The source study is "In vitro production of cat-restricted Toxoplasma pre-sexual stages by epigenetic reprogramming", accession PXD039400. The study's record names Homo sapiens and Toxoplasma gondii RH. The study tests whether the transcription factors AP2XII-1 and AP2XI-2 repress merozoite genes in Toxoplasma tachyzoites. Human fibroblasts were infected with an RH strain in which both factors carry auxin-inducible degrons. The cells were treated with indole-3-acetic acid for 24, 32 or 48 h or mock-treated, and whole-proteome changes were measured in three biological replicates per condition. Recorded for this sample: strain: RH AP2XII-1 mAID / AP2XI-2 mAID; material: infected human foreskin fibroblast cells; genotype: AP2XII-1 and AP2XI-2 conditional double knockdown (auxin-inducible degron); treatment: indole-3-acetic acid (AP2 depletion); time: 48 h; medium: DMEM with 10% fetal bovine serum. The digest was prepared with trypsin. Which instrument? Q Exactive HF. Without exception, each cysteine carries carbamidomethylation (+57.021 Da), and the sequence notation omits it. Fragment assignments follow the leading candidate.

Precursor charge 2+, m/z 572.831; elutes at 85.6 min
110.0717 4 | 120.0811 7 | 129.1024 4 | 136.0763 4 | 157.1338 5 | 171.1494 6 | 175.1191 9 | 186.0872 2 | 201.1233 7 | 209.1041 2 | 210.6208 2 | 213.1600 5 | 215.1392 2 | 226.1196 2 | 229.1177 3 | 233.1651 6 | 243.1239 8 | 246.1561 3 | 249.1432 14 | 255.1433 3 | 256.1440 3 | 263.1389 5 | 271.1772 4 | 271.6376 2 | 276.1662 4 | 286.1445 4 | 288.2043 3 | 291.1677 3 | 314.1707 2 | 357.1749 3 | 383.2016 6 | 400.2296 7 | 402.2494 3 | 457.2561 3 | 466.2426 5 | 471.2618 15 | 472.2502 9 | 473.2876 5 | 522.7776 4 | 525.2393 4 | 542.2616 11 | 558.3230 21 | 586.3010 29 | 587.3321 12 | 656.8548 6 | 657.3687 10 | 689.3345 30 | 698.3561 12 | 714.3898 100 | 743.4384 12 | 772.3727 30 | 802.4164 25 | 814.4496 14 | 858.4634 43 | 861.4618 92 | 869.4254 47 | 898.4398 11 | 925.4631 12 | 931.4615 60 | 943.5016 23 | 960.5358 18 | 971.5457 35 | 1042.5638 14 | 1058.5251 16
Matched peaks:
120.0811	F immonium
157.1338	a2
175.1191	y1
383.2016	y3-17
400.2296	y3
471.2618	y4
472.2502	y9-17^2
657.3687	y6
714.3898	y7
861.4618	y8
943.5016	y9-17
960.5358	y9
Leading candidate: ALVFGSVAPQR
Match confidence: confident
PTMs: none
Matched intensity: 34%
Cleavages seen: 7 of 10
Protein: Uncharacterized protein (BN1205_001400, B6KHM9)
Position in protein: 1013-1023
Species: Toxoplasma gondii
Neutral mass: 1143.647 Da
Order not fixed by the main ion series: A1-L2, S6-V7, P9-Q10